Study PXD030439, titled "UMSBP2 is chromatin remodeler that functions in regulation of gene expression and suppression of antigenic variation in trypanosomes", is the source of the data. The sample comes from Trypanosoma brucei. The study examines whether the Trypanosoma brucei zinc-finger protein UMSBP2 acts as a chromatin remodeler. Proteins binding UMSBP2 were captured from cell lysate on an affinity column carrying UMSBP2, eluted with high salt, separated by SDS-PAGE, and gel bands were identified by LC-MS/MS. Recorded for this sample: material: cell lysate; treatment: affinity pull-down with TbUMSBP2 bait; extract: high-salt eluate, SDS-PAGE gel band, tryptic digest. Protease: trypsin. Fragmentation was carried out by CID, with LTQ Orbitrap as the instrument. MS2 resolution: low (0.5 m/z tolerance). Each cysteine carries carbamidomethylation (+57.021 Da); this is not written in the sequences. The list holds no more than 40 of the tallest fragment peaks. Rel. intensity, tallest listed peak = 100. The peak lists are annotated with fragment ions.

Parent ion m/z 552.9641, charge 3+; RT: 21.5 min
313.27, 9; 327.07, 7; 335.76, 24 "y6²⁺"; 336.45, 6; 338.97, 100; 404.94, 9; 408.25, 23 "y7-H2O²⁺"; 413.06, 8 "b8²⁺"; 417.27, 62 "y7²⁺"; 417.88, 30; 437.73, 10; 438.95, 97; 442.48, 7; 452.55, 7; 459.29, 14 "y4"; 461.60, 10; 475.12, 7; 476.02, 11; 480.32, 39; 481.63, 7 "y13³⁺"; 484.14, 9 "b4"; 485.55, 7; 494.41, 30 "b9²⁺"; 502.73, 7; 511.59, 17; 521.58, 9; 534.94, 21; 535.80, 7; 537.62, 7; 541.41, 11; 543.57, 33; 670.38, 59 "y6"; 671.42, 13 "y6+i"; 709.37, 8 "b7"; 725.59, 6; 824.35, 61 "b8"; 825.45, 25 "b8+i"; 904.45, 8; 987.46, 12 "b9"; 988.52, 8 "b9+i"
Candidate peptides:
* VDRLPGADYPNPSKK, probable
PTMs: none
Formula: C73H117N21O23
Calculated monoisotopic mass: 1655.8631 Da
Cleavages seen: 6 of 14
Organism: Trypanosoma brucei
Neutral mass: 1655.870 Da
Order not shown by the fragments: V1-D2, R3-L4, P5-A7, P10-N11, P12-K15